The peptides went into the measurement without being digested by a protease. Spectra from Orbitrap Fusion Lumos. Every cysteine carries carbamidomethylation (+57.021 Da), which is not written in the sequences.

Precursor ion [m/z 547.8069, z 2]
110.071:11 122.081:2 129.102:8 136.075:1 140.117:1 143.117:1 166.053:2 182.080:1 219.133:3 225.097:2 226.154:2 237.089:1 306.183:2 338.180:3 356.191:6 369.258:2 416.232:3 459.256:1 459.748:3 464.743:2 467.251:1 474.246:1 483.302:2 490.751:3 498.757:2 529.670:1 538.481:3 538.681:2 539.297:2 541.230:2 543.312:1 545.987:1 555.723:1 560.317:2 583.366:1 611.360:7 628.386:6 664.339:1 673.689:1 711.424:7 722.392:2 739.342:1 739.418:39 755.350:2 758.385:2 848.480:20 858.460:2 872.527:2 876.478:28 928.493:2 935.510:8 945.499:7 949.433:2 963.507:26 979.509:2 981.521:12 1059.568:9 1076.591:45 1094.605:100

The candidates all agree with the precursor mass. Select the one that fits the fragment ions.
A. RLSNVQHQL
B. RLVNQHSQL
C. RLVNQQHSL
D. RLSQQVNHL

Answer C: RLVNQQHSL. Per candidate, the matched b and y ions number 1 for A, 5 for B, 9 for C and 1 for D.

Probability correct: 99%
Ion assignments: precursor at 1094.605; b6 at 739.418; b7 at 876.478; b8 at 963.507; a7 at 848.480; imm(H) at 110.071; a8 at 935.510; b8-H2O at 945.499; a6 at 711.424; b5 at 611.360; y3 at 356.191; y2 at 219.133; y3-H2O at 338.180; b5++ at 306.183; precursor-NH3++ at 539.297; b3 at 369.258; b4 at 483.302; b7-H2O at 858.460; b6-NH3 at 722.392; a5 at 583.366